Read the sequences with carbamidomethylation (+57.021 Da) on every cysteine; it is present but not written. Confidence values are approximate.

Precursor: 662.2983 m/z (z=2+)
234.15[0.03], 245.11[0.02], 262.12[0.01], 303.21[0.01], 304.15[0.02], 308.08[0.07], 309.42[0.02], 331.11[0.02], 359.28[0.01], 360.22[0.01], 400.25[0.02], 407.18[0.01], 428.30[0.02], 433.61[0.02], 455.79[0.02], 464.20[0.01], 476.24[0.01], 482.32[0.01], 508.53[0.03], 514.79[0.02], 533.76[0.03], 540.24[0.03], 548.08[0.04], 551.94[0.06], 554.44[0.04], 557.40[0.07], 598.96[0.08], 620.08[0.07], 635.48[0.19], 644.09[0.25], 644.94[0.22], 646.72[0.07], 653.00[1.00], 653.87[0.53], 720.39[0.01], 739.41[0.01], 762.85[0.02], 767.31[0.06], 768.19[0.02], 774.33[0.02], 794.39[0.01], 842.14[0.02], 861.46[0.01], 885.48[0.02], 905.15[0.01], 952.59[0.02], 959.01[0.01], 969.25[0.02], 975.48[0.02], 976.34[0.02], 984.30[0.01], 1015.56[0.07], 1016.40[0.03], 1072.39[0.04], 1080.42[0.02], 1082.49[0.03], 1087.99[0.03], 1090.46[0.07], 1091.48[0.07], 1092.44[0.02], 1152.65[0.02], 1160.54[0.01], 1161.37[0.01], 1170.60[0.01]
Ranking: {"[+26.0157]-KSLSDSESDDSK": "85%", "something unlisted": "15%"}
Modifications: an acetaldehyde adduct on the N-terminus | Calculated monoisotopic mass: 1322.5838 Da | Bonds covered: 3 of 11 | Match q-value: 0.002
Explained peaks: {"y2": 234.15, "y3-18": 331.11, "b5-17": 540.24, "b5": 557.40, "parent-18^2+": 653.00, "y7": 767.31, "y7 M+1": 768.19, "b10-18": 1072.39, "y10": 1082.49, "b10": 1090.46}

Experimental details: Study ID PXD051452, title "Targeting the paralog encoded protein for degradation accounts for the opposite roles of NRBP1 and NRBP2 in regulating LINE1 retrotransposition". Source organism: Homo sapiens. Proteolytic enzyme: trypsin. Fragment m/z values are accurate only to about 0.5.